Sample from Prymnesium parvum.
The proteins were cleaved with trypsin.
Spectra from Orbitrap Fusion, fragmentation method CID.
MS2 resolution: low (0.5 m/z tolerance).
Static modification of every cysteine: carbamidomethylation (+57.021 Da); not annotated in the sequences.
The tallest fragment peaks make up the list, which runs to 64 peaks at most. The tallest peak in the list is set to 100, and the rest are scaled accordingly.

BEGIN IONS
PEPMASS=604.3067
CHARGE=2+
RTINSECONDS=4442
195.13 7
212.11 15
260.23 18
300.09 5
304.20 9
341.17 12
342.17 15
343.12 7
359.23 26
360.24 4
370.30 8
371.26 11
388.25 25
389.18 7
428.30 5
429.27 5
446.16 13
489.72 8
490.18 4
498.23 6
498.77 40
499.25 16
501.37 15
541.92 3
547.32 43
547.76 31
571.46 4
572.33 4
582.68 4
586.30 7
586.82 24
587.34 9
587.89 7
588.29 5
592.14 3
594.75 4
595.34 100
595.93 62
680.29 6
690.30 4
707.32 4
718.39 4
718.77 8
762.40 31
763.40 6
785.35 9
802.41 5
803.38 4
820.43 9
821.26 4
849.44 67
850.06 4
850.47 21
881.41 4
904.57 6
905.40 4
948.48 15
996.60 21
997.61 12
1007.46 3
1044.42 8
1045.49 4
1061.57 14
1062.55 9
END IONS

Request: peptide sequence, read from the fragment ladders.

Converting the precursor at m/z 604.3067 (2+) to neutral mass gives 1206.599 Da.

y ladder, starting at 19.018 for water plus a proton, read from the C-terminus:
y2 260.23: +241.21 = a mass that would fit K/Q + L/I
y3 388.25: +128.02 = K/Q
y4 501.37: +113.12 = L/I
y6 762.40: +261.03 = a mass that would fit C(+57.02) + T, or F + N, or M(+15.99) + N
y7 849.44: +87.04 = S
y8 996.60: +147.16 = F
MH+ exceeds the last y ion by 211.01, corresponding to a mass that would fit N + P

With a proton (1.007) as the starting point, the b ladder from the N-terminus reads:
b2 212.11: +211.10 = a mass that would fit N + P
b3 359.23: +147.12 = F
b4 446.16: +86.93 = S
b6 707.32: +261.16 = a mass that would fit C(+57.02) + T, or F + N, or M(+15.99) + N
b7 820.43: +113.11 = L/I
b8 948.48: +128.05 = K/Q
b9 1061.57: +113.09 = L/I
Step from the final b ion to the whole peptide (MH+ - H2O): 128.03 = K/Q

These singly charged ions give only part of the sequence: <211.10>FS<261.16>L(K/Q)L(K/Q). L = Leu or Ile.

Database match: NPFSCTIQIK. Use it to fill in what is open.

211.10 Da is NP, whose residues add up to 211.096.
261.16 Da is C[Carbamidomethyl]T, whose residues add up to 261.078.
Whole peptide: calculated 1206.607 Da, measured 1206.599.

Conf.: 0.99
Matched peaks: 195.13 = b2-17, 212.11 = b2, 260.23 = y2, 341.17 = b3-18, 342.17 = b3-17, 359.23 = b3, 360.24 = b3 isotope, 370.30 = y3-18, 371.26 = y3-17, 388.25 = y3, 389.18 = y3 isotope, 428.30 = b4-18, 429.27 = b4-17, 446.16 = b4, 498.77 = y8^2+, 501.37 = y4, 547.32 = y9^2+, 595.34 = precursor-18^2+, 690.30 = b6-17, 707.32 = b6, 762.40 = y6, 763.40 = y6 isotope, 802.41 = b7-18, 820.43 = b7, 821.26 = b7 isotope, 849.44 = y7, 948.48 = b8, 996.60 = y8, 997.61 = y8 isotope, 1044.42 = b9-17, 1045.49 = b9-17 isotope, 1061.57 = b9, 1062.55 = b9 isotope